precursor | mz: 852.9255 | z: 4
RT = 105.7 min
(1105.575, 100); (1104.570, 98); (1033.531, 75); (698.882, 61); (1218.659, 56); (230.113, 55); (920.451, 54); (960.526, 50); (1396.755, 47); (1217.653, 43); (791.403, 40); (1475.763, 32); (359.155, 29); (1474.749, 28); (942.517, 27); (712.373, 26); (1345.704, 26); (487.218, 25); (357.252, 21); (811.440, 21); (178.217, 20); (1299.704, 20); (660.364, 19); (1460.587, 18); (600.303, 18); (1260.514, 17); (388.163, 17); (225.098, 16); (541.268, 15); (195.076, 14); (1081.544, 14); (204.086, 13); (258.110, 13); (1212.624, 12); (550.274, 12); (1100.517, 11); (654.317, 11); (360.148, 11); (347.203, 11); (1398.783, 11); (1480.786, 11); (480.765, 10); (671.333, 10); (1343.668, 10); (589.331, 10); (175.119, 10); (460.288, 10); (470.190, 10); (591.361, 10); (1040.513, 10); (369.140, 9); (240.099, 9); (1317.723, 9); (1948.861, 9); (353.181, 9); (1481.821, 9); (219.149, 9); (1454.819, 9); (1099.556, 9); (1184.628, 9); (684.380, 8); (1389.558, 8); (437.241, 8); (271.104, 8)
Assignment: QRQEGIVSNSIMYFTEEPPELPANSPHPLK, 0.90
Chemical formula: C151H234N40O48S; Error: -2.7 ppm; Explained intensity: 27%; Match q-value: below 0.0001; From protein: H(+)/Cl(-) exchange transporter 4 (CLCN4, P51793); Position in protein: 663-692; Observed mass: 3407.673 Da; Order not fixed by the main ion series: Q1-I6, S8-S10, Y13-E17, P19-L21, P22-S25, P26-H27, P28-K30
Peaks accounted for:
y(3) 357.252
int(PPEL) 437.241
y(9)(2+) 480.765
b(10)-H2O(2+) 541.268
b(10)(2+) 550.274
y(5) 591.361
a(6) 684.380
y(13)(2+) 698.882
b(6) 712.373
b(7) 811.440
y(9)-H2O 942.517
y(9) 960.526
b(10)-H2O 1081.544
b(10) 1099.556
y(11)-H2O 1184.628
b(11) 1212.624
y(12) 1299.704
b(12) 1343.668
y(13) 1396.755
Another precursor seems to contribute: TQEQLALEMAELTAR, 2+, precursor 852.43. Ions: y(1) 175.119, b(2) 230.113, y(3) 347.203, b(3) 359.155, y(4) 460.288, y(5) 589.331, y(6) 660.364, b(6) 671.333, y(7) 791.403, y(8) 920.451, y(9) 1033.531, y(10) 1104.570, y(11) 1217.653, y(12) 1345.704, y(13) 1474.749

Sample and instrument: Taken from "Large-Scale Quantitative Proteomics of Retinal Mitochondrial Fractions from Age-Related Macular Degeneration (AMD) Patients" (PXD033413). Material from Homo sapiens was analysed. Sample conditions: material: retinal pigment epithelium, organelle-enriched fraction; clinical group: early AMD (Minnesota Grading System stage 2). Proteins were digested with trypsin. Instrument of acquisition: Orbitrap Fusion Lumos.